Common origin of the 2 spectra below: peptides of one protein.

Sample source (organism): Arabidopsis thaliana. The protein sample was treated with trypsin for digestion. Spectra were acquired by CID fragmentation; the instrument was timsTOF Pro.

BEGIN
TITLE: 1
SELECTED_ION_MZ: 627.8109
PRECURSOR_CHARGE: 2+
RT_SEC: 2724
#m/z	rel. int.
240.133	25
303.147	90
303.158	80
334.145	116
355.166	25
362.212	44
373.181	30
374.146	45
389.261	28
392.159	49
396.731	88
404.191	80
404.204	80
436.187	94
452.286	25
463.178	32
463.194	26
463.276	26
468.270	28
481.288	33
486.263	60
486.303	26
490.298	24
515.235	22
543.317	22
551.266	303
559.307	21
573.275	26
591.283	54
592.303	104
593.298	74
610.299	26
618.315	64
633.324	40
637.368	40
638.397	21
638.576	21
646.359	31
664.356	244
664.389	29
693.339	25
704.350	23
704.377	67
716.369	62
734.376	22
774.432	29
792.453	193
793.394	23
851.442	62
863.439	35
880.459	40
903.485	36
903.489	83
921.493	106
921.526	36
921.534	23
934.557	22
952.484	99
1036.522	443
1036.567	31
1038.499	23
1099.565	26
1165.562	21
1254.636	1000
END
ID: AFDEKLFTFH (secure)
Peak assignments: {"303.147": "y2", "334.145": "b3", "362.212": "int LFT", "389.261": "int KLF", "396.731": "y6(2+)", "404.191": "y3", "463.178": "b4", "486.263": "int DEKL", "551.266": "y4", "573.275": "b5-18", "591.283": "b5", "592.303": "y9(2+)", "664.356": "y5", "704.350": "b6", "774.432": "y6-18", "792.453": "y6", "851.442": "b7", "903.485": "y7-18", "921.493": "y7", "952.484": "b8", "1036.522": "y8", "1099.565": "b9", "1165.562": "y9-18", "1254.636": "prec"}

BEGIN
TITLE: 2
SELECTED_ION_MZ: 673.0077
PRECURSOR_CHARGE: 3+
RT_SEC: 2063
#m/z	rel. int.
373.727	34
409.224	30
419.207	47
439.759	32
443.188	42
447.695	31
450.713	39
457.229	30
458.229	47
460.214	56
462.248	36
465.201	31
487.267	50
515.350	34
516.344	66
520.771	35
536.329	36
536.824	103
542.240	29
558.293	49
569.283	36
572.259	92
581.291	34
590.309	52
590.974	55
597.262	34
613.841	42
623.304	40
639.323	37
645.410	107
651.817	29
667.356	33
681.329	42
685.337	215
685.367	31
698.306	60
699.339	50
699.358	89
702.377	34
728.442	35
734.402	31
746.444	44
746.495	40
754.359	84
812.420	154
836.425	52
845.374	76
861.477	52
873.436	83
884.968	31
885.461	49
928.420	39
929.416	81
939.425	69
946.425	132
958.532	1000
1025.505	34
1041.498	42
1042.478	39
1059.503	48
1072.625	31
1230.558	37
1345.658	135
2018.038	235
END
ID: TFHADIC(cam)TLPDTEKQIK (secure)
Peak assignments: {"373.727": "y6(2+)", "457.229": "b4", "572.259": "b5", "590.309": "y15(3+)", "645.410": "y5", "685.337": "b6", "699.339": "int PDTEKQ", "728.442": "y6-18", "746.444": "y6", "845.374": "b7", "861.477": "y7", "884.968": "y15(2+)", "885.461": "y15(2+) iso1", "928.420": "b8-18", "946.425": "b8", "958.532": "y8", "1041.498": "b9-18", "1059.503": "b9"}

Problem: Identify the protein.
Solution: Albumin (ALB, P02769, Bos taurus).

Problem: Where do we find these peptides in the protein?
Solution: AFDEKLFTFH (524-533), TFHADICTLPDTEKQIK (531-547).

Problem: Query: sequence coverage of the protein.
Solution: In residues: 24 of 607, or 4%.